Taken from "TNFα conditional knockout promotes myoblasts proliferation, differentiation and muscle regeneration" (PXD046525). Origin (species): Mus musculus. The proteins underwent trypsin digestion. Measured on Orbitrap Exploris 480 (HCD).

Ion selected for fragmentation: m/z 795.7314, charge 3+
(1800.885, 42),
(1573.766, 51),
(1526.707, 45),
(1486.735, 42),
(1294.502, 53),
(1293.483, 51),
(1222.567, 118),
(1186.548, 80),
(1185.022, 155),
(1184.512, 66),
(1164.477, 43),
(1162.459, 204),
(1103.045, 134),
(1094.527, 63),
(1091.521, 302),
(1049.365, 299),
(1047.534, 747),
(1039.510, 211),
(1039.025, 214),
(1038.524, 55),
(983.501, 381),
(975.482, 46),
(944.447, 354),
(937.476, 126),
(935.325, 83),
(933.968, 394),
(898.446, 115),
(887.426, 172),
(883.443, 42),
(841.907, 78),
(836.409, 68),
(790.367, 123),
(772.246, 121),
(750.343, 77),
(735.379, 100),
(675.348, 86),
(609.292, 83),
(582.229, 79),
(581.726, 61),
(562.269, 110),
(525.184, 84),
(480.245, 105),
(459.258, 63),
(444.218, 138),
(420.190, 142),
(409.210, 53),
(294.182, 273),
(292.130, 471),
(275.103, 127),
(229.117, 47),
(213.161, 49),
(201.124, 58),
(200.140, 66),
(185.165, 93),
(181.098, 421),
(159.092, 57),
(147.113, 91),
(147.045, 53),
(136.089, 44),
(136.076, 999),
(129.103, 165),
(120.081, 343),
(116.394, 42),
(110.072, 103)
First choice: YQQVALRPEDTFTNIEADFK (very high)
Molecular formula: C107H161N27O35
Calculated monoisotopic mass: 2384.1648 Da
Mass error: +3.2 ppm
Share of listed intensity explained: 53%
Backbone bonds with an ion: 13 of 19
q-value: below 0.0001
Protein: Immunoglobulin superfamily member 10 (Igsf10, Q3V1M1)
Neutral mass: 2384.172 Da
Fragment annotation: y1 = 147.113, y2 = 294.182, y3 = 409.210, y4 = 480.245, y5 = 609.292, y7 = 836.409, y8 = 937.476, y13 = 1526.707, y14^2 = 841.907, y15^2 = 898.446, y16^2 = 933.968, y17^2 = 983.501, y18^2 = 1047.534, b2 = 292.130, b3 = 420.190, y1-18 = 129.103, y18-18^2 = 1038.524, y18-17^2 = 1039.025, y19-17^2 = 1103.045, b2-17 = 275.103, imm. F = 120.081, imm. Y = 136.076